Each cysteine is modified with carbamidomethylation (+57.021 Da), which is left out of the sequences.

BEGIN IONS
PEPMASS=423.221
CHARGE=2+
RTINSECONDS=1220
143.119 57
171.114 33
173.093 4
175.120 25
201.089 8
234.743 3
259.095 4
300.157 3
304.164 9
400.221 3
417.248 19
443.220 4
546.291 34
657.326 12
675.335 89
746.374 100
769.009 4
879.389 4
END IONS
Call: VAEELER
ID confidence: 99%
Modifications: none
Bond coverage: 6 of 6
Observed mass: 844.427 Da
Residues the ladder does not order: none
Ion assignments:
a2: 143.12
b2: 171.11
int AE-CO: 173.09
y1: 175.12
int AE: 201.09
int EE: 259.10
b3: 300.16
y2: 304.16
y3-NH3: 400.22
y3: 417.25
int AEEL: 443.22
y4: 546.29
y5-H2O: 657.33
y5: 675.34
y6: 746.37

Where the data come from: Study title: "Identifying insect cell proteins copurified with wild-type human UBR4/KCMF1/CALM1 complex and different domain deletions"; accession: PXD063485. Species sampled: Trichoplusia ni. Experimental condition: strain: High Five cells; material: purified recombinant human UBR4/KCMF1/CALM1 complex with copurified insect proteins; extract: HisTrap affinity and size-exclusion purification. Protein digestion was performed with trypsin. Instrument: Orbitrap Exploris 480; fragmentation: HCD.